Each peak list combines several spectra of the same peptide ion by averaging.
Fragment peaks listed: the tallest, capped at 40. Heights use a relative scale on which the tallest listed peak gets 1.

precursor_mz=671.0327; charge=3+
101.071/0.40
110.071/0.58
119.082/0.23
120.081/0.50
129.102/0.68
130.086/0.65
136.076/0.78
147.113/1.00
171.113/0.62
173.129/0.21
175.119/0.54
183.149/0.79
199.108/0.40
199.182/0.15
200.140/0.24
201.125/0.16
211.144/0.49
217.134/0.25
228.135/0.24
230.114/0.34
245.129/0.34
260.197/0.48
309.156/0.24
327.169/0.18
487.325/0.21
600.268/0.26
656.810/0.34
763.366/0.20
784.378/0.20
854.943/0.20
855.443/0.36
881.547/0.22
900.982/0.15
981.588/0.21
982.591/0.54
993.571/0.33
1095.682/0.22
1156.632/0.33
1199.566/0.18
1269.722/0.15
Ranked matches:
1. LPTQSSQLYGTNLVNLLK with a sodium ion in place of a proton (+21.982 Da); the site is not settled (prob. 0.60)
Fragment ions: y9 (993.571), y10 (1156.632), y11 (1269.722), y16(2+) (900.982), b2 (211.144), a2 (183.149), internal-PTQ-H2O (309.156), internal-PTQ (327.169), imm Q (101.071), imm Y (136.076)

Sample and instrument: Origin (species): Escherichia coli. Fragmentation technique: HCD.